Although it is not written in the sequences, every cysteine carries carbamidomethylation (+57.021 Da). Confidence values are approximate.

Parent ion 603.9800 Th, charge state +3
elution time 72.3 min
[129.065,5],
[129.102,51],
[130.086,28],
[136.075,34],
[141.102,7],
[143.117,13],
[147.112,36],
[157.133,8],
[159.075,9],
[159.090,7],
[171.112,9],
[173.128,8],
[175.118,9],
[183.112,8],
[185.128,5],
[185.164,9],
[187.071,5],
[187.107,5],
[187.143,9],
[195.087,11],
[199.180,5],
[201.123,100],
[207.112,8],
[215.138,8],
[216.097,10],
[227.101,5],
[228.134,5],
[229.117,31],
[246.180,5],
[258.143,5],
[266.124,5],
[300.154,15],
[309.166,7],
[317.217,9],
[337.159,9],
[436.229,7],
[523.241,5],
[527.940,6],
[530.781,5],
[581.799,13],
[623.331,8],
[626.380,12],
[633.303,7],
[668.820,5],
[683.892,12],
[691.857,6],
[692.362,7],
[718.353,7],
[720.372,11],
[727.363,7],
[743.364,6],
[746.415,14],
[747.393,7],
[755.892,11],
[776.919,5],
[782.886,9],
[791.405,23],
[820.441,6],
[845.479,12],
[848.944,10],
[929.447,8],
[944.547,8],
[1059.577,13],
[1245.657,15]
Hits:
- DIAAGHWDVVSARDAVK	firm, 99%
Formula: C79H124N24O25
Intensity explained: 67%
Bonds covered: 12 of 16
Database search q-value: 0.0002
Precursor neutral mass: 1808.918 Da
Residues the ladder does not order: D1-I2, S11-D14
Peak labels: internal AG (129.065); y1-H2O (129.102); y1-NH3 (130.086); internal AV-CO (143.117); y1 (147.112); internal IA-CO (157.133); internal SA (159.075); W immonium (159.090); internal AV (171.112); internal IA (185.128); internal DA (187.071); internal VS (187.107); internal GH (195.087); a2 (201.123); b2 (229.117); y2 (246.180); internal VSA (258.143); internal AGH (266.124); b3 (300.154); y3 (317.217); internal AAGH (337.159); y15³⁺ (527.940); y11²⁺ (623.331); y12²⁺ (691.857); y12²⁺ isotope (692.362); y13²⁺ (720.372); y7 (746.415); y14²⁺ (755.892); b15²⁺ (782.886); y15²⁺ (791.405); y8 (845.479); y9 (944.547); y10 (1059.577); y11 (1245.657)

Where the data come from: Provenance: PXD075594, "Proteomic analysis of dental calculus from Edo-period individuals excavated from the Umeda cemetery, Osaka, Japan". Recorded for this sample: organism: Homo sapiens; material: dental calculus (archaeological). The digesting enzyme was trypsin. Fragmentation: HCD; instrument: Q Exactive Plus.